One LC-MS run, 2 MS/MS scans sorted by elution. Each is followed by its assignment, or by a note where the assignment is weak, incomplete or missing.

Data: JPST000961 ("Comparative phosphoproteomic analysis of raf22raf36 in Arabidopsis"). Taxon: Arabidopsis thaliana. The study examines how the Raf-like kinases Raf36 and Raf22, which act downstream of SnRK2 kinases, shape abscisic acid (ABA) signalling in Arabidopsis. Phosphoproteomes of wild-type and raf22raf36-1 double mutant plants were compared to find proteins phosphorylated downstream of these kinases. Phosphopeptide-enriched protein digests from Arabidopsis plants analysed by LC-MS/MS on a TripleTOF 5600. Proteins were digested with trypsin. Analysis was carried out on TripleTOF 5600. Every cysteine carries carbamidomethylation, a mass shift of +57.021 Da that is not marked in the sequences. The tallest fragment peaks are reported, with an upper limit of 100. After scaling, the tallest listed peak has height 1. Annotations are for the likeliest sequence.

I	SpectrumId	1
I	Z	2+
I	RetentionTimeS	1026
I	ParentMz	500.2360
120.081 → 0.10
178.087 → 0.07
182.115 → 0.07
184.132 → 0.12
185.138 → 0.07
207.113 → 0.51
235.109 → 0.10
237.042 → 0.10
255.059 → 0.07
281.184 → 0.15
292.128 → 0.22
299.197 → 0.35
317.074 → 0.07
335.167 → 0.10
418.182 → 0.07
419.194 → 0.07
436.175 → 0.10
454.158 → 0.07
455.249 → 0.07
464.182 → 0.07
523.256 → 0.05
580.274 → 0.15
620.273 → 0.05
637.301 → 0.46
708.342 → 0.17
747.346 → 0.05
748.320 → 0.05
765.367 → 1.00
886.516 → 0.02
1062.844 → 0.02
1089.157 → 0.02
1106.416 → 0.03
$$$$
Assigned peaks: no assignments
Peptide call: unidentified

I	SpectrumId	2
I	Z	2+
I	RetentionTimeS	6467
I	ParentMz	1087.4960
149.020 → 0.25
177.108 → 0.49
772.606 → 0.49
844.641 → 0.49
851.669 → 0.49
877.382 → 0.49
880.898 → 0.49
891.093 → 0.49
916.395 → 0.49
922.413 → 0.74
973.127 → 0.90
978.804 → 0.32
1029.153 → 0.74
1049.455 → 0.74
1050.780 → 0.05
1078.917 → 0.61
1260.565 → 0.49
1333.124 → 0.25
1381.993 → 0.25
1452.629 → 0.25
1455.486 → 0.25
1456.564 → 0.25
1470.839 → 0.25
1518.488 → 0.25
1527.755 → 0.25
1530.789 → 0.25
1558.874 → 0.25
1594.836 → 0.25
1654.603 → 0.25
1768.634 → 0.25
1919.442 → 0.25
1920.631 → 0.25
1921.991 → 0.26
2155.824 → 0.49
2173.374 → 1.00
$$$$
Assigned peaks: no assignments
Peptide call: no peptide assigned